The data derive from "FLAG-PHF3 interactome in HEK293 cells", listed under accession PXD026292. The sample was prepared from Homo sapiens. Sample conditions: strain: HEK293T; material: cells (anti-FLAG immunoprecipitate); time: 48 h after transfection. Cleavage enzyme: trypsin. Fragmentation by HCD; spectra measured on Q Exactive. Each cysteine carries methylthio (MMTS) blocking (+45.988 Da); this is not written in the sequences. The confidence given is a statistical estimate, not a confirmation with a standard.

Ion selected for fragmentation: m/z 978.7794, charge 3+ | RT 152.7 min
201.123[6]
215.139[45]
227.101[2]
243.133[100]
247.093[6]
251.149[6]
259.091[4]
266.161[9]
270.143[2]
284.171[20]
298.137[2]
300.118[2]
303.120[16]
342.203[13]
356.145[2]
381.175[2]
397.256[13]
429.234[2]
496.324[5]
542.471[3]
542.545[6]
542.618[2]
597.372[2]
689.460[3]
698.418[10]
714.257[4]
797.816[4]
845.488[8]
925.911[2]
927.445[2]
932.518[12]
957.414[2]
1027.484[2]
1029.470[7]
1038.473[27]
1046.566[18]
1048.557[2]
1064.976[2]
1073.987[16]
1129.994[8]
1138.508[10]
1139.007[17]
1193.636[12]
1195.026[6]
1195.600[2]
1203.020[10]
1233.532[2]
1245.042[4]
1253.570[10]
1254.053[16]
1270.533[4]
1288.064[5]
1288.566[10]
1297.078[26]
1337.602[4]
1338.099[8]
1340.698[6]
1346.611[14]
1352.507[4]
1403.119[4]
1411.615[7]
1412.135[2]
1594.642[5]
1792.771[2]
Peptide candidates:
1) IEVSTEEAPEEENDFFNSFTTVLHK with a sodium ion in place of a proton (+21.982 Da) (unlocalised) [90%]
Source protein: PHD finger protein 3 (PHF3, Q92576)
Protein positions: 1384-1408
Organism: Homo sapiens
Precursor neutral mass: 2933.316 Da
Peak identities: 201.12 -> internal-TV, 215.14 -> a(2)+, 227.10 -> internal-PE, 243.13 -> b(2)+, 251.15 -> internal-LH, 259.09 -> internal-EE, 266.16 -> y(2)-H2O+, 284.17 -> y(2)+, 342.20 -> b(3)+, 356.15 -> internal-PEE, 397.26 -> y(3)+, 429.23 -> b(4)+, 496.32 -> y(4)+, 597.37 -> y(5)+, 698.42 -> y(6)+, 845.49 -> y(7)+, 932.52 -> y(8)+, 1029.47 -> y(17)-H2O++, 1038.47 -> y(17)++, 1046.57 -> y(9)+, 1064.98 -> y(18)-H2O++, 1073.99 -> y(18)++, 1129.99 -> y(19)-NH3++, 1138.51 -> y(19)++, 1139.01 -> y(19)++ isotope, 1193.64 -> y(10)+, 1203.02 -> y(20)++, 1245.04 -> y(21)-NH3++, 1253.57 -> y(21)++, 1288.06 -> y(22)-H2O++, 1288.57 -> y(22)-NH3++, 1297.08 -> y(22)++, 1337.60 -> y(23)-H2O++, 1338.10 -> y(23)-NH3++, 1340.70 -> y(11)+, 1346.61 -> y(23)++, 1594.64 -> b(14)+